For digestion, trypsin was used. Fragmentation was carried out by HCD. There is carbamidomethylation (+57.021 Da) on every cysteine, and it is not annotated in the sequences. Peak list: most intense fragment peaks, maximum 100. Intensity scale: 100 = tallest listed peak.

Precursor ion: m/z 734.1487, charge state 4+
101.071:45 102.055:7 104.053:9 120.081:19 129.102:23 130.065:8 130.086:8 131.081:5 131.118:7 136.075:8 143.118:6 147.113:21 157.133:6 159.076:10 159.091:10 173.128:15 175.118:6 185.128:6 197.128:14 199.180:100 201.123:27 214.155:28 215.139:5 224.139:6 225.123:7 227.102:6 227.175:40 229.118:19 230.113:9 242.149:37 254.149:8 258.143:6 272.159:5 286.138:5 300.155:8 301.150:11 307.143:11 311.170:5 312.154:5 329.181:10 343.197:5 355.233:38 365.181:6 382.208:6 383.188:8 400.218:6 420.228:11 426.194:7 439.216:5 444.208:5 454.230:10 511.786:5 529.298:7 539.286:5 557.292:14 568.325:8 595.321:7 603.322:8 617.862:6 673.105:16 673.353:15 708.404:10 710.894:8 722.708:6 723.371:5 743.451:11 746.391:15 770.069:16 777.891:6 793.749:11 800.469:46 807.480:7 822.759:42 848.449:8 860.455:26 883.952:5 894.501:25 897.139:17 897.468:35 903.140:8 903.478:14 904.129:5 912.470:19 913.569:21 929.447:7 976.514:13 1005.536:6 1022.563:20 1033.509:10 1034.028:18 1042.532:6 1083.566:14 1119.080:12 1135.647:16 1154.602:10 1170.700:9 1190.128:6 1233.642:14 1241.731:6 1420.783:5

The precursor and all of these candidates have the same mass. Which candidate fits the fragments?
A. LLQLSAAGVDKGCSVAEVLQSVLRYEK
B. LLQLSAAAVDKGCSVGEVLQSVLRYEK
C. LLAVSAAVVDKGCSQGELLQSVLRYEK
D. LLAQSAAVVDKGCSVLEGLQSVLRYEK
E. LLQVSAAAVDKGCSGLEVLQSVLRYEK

B
Matched b and y ion counts: 23 for A, 31 for B, 16 for C, 12 for D and 15 for E.

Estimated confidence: 99%
Fragment assignments: 101.071: imm. Q | 102.055: imm. E | 129.102: y1-H2O | 130.086: y1-NH3 | 131.081: internal SA-CO | 136.075: imm. Y | 147.113: y1 | 159.076: internal SA | 173.128: internal LS-CO | 199.180: a2 | 201.123: internal LS | 214.155: internal LQ-CO | 227.175: b2 | 229.118: internal EV | 230.113: internal SAA | 242.149: internal LQ | 254.149: internal LSA-H2O | 258.143: y2-H2O | 272.159: internal LSA | 286.138: internal AVD | 301.150: internal DKG | 311.170: internal QLS-H2O | 329.181: internal QLS | 343.197: internal VDK | 355.233: b3 | 400.218: internal QLSA | 439.216: y3 | 511.786: y8^2+ | 568.325: y9^2+ | 595.321: y4 | 617.862: y10^2+ | 708.404: y5 | 710.894: y12^2+ | 722.708: y19^3+ | 746.391: y20^3+ | 770.069: y21^3+ | 793.749: y22^3+ | 807.480: y6 | 822.759: y23^3+ | 860.455: y24^3+ | 883.952: y15^2+ | 894.501: y7 | 903.140: y25^3+ | 903.478: y25^3+ M+1 | 912.470: y16^2+ | 976.514: y17^2+ | 1005.536: y8-NH3 | 1022.563: y8 | 1034.028: y18^2+ | 1083.566: y19^2+ | 1119.080: y20^2+ | 1135.647: y9 | 1154.602: y21^2+ | 1190.128: y22^2+ | 1233.642: y23^2+ | 1420.783: y12